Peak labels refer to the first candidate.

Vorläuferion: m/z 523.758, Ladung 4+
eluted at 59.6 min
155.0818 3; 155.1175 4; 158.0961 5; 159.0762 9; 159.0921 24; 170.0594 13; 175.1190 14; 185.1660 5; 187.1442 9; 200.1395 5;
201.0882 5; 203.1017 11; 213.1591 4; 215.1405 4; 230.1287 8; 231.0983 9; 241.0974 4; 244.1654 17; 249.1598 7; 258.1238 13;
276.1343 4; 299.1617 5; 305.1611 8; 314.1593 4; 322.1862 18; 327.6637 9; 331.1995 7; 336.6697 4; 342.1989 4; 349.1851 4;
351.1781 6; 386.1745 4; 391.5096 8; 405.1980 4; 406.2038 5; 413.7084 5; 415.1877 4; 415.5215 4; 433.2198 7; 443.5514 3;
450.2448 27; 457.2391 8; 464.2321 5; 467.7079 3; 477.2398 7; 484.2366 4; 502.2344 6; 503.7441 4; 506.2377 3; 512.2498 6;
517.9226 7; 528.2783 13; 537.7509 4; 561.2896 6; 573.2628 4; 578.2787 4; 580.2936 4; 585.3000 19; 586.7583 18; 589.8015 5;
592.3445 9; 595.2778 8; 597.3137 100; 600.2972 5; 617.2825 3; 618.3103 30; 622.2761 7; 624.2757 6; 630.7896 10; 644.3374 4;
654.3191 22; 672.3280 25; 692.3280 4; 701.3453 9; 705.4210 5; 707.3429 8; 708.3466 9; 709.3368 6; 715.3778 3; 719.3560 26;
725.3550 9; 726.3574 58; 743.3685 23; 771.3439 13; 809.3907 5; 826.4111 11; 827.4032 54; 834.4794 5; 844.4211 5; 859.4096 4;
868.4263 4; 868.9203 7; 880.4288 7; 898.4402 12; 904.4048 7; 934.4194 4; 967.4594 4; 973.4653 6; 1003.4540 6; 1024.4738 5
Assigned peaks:
m/z 244.1654: y2 +PK
m/z 331.1995: y3 +S
m/z 561.2896: y5 +TE
m/z 618.3103: y6 +G
m/z 719.3560: y7 +T
m/z 578.2787: y11(2+)
m/z 868.4263: y16(2+)
m/z 477.2398: y18(4+) +AV
m/z 258.1238: b2 +WA
m/z 573.2628: b5 +VSE
m/z 672.3280: b6 +V
m/z 537.7509: b9(2+) +QHH
m/z 595.2778: b10(2+) +D
m/z 630.7896: b11(2+) +A
m/z 973.4653: b18(2+)
m/z 600.2972: y6-18
m/z 701.3453: y7-18
m/z 351.1781: y7-18(2+)
m/z 859.4096: y16-18(2+)
m/z 654.3191: b6-18
m/z 586.7583: b10-17(2+)
m/z 622.2761: b11-17(2+)
m/z 230.1287: a2
m/z 644.3374: a6
m/z 159.0921: imm(W)
m/z 868.9203: y16(2+) isotope
Candidate: WAVSEVQHHDAITGTESPK
Match confidence: secure, 99%
Matched intensity: 29%
Bond coverage: 15 of 18
Source protein: Epididymis-specific alpha-mannosidase (Man2b2, O54782)
Position in protein: 412-430
Precursor neutral mass: 2091.003 Da

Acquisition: The sample analysed here came from Mus musculus. The digestion used trypsin. Acquisition details: instrument Orbitrap Exploris 480, fragmentation HCD.